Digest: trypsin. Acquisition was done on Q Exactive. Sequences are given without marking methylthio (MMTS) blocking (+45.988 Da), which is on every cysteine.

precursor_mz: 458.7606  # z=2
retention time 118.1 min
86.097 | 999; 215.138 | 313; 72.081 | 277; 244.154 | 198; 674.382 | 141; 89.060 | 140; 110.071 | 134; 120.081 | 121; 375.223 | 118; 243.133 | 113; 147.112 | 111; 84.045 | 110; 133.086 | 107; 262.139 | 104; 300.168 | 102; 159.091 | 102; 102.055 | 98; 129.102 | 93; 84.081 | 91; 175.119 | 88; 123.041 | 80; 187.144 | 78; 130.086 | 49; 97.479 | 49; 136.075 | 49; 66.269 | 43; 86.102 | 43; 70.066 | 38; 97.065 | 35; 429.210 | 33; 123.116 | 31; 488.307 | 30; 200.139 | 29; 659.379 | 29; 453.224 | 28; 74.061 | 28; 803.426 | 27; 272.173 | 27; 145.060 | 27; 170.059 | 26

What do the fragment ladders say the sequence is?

Precursor m/z 458.7606 at 2+ works out to 915.507 Da neutral mass.

Reading the y ions from the C-terminus, with water plus a proton (19.018) as the start:
y1 147.112: +128.094 = K
y2 262.139: +115.027 = D
y3 375.223: +113.084 = L/I
y4 488.307: +113.084 = L/I
y5 674.382: +186.075 = W
y6 803.426: +129.044 = E
Subtract the last y ion from the whole peptide (MH+): 113.09 = L/I

b series (read from the N-terminus; start 1.007, a proton):
b2 243.133: +242.126 = tentatively E + L/I, or K + N, order unknown
b3 429.210: +186.077 = W

The matched peptide is LEWLLDK, calculated mass 915.507 Da. Note that the steps do not separate L from I.

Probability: 99%
What each peak is:
mz,ion
147.112,y1
262.139,y2
375.223,y3
488.307,y4
674.382,y5
803.426,y6
243.133,b2
429.210,b3
129.102,y1-H2O
130.086,y1-NH3
215.138,a2
272.173,internal-WL-CO
300.168,internal-WL
84.045,imm E-H2O
84.081,imm K-NH3
86.097,imm L/I
102.055,imm E
159.091,imm W